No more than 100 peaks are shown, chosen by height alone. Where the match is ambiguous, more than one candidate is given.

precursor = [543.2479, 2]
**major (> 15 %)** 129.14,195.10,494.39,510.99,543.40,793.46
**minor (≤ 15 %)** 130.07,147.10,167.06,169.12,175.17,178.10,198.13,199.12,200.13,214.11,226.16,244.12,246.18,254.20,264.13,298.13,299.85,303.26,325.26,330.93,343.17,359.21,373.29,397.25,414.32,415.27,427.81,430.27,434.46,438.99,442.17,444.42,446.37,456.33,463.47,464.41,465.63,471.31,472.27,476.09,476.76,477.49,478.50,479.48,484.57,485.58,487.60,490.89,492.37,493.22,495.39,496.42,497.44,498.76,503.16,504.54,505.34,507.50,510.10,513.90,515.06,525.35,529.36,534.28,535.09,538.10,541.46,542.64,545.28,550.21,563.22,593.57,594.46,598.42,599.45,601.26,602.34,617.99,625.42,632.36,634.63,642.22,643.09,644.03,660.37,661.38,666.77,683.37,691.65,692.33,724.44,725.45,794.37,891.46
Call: GHS(ph)VEHALR 99%
Formula: C42H69N16O16P
Precursor error: -0.2 ppm
Bonds covered: 6 of 8
From protein: Heat shock 70 kDa protein 12A (HSPA12A, O43301)
Location: 418-426
Taxon: Homo sapiens
Order taken from the database: G1-H2, A7-L8
Peak annotations: 167.06 (a2+), 175.17 (y1+), 195.10 (b2+), 264.13 (b3-H3PO4+), 359.21 (y3+), 446.37 (y7++), 494.39 (parent-H3PO4++), 496.42 (y4+), 497.44 (y4+ isotope), 534.28 (parent-H2O++), 625.42 (y5+), 724.44 (y6+), 725.45 (y6+ isotope), 793.46 (y7-H3PO4+), 794.37 (y7-H3PO4+ isotope), 891.46 (y7+)

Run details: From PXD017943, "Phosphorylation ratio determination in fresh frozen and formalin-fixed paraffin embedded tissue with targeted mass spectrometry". The sample is from Homo sapiens. Conditions of this sample: material: fresh frozen brain tissue; clinical group: normal brain. Instrument: Orbitrap Fusion Lumos. Fragment masses are of low resolution, good to about 0.5 m/z.